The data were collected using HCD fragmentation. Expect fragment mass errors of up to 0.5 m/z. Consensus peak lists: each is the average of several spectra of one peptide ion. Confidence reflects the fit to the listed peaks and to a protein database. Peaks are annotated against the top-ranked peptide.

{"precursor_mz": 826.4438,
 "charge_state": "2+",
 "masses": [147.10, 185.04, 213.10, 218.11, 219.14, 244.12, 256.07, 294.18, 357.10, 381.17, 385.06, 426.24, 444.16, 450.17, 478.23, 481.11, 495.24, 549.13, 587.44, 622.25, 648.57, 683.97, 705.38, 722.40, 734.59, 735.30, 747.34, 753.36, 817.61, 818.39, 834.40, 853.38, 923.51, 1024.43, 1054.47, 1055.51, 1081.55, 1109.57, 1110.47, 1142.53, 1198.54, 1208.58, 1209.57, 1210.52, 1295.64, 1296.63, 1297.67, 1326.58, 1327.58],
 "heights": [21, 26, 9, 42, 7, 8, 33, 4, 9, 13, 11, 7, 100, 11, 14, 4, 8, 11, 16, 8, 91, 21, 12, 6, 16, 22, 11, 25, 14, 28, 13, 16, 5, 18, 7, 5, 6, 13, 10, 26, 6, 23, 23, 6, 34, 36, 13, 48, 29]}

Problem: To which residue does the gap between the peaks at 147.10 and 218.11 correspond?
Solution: The difference is 71.01, which corresponds to alanine (A), residue mass 71.04.

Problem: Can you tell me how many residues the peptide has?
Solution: 17 residues in total.

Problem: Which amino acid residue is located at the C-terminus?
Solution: Lysine (K).

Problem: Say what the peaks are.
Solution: 147.10 = y_1+, 218.11 = y_2+, 444.16 = y_4+, 747.34 = y_7+, 818.39 = y_8+, 1054.47 = y_10+, 1198.54 = y_12+, 1295.64 = y_13+, 648.57 = y_13++, 683.97 = y_14++, 734.59 = y_15++, 185.04 = b_2+, 357.10 = b_4+, 735.30 = b_8+, 834.40 = b_9+, 1109.57 = b_12+, 1208.58 = b_13+, 753.36 = b_16++, 450.17 = y_9-H2O++, 1081.55 = a_12+, 817.61 = parent-H2O++, 1055.51 = y_10+ M+1, 1110.47 = b_12+ M+1

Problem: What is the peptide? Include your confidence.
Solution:
1) LATAPGSHVAGFVPEAK, 0.99

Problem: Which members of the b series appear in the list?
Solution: b2, b4, b8, b9, b12, b13 and b16.